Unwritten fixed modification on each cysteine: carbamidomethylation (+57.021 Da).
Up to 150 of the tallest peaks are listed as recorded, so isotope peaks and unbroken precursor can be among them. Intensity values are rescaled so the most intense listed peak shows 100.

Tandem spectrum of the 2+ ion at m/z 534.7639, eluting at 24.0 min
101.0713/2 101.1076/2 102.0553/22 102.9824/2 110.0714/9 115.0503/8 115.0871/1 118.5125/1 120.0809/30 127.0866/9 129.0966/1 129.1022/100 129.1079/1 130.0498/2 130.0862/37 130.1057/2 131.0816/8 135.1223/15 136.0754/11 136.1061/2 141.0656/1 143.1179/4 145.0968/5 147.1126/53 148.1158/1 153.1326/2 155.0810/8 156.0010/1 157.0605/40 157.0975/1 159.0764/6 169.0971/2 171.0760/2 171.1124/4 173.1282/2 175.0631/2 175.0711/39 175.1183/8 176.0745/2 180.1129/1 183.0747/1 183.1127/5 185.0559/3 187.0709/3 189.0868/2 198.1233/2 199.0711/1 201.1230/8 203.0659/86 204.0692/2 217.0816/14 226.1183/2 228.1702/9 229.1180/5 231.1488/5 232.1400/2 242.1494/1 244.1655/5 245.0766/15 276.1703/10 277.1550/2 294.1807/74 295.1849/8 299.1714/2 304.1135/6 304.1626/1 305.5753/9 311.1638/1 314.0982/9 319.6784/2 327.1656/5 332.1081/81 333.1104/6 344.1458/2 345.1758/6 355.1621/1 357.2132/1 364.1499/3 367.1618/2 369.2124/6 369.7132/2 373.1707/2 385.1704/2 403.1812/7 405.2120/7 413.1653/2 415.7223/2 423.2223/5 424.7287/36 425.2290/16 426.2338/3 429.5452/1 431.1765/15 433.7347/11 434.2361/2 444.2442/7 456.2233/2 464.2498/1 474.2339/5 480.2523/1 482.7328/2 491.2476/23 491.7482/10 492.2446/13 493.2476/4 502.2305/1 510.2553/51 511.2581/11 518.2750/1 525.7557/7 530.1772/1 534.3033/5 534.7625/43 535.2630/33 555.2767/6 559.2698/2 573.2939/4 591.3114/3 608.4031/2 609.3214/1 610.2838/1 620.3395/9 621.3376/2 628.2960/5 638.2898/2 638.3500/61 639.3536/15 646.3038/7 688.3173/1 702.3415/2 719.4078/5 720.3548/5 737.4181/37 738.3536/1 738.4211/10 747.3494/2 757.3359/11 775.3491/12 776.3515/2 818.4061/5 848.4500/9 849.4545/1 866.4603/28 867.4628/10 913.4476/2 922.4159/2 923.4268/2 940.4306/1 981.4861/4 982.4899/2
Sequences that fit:
1) SDEVKSEFK (prob. 99%)
Modified residues: none; Elemental formula: C46H73N11O18; Theoretical neutral mass: 1067.5135 Da; Precursor mass error: -0.2 ppm; Matched intensity: 82%; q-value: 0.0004; Precursor neutral mass: 1067.513 Da
Fragment assignments:
mz,ion
147.1126,y1+
294.1807,y2+
423.2223,y3+
510.2553,y4+
638.3500,y5+
319.6784,y5++
737.4181,y6+
369.2124,y6++
866.4603,y7+
433.7347,y7++
981.4861,y8+
491.2476,y8++
203.0659,b2+
332.1081,b3+
431.1765,b4+
559.2698,b5+
646.3038,b6+
775.3491,b7+
922.4159,b8+
129.1022,y1-H2O+
130.0862,y1-NH3+
276.1703,y2-H2O+
277.1550,y2-NH3+
405.2120,y3-H2O+
492.2446,y4-H2O+
620.3395,y5-H2O+
311.1638,y5-NH3++
719.4078,y6-H2O+
848.4500,y7-H2O+
424.7287,y7-H2O++
482.7328,y8-NH3++
185.0559,b2-H2O+
314.0982,b3-H2O+
413.1653,b4-H2O+
628.2960,b6-H2O+
757.3359,b7-H2O+
175.0711,a2+
304.1135,a3+
403.1812,a4+
747.3494,a7+
525.7557,parent-H2O++
534.7625,parent++
189.0868,SE-CO internal
199.0711,SE-H2O internal
201.1230,EV-CO internal
217.0816,SE internal
228.1702,VK internal
229.1180,EV internal
245.0766,DE internal
327.1656,KSE-H2O internal
344.1458,DEV internal
345.1758,KSE internal
357.2132,EVK internal
364.1499,SEF internal
444.2442,EVKS internal
101.1076,imm(K)
102.0553,imm(E)
120.0809,imm(F)
148.1158,y1+ iso1
176.0745,a2+ iso1
204.0692,b2+ iso1
295.1849,y2+ iso1
333.1104,b3+ iso1
369.7132,y6++ iso1
425.2290,y7-H2O++ iso1
434.2361,y7++ iso1
491.7482,y8++ iso1
493.2476,y4-H2O+ iso1
511.2581,y4+ iso1
535.2630,parent++ iso1
621.3376,y5-H2O+ iso1
639.3536,y5+ iso1
738.4211,y6+ iso1
776.3515,b7+ iso1
849.4545,y7-H2O+ iso1
867.4628,y7+ iso1
982.4899,y8+ iso1

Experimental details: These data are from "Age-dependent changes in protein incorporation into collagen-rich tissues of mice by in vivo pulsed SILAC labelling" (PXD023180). organism=Mus musculus. Experimental condition: treatment: pulsed SILAC heavy lysine diet. The proteins had been digested by trypsin. The method of fragmentation was HCD.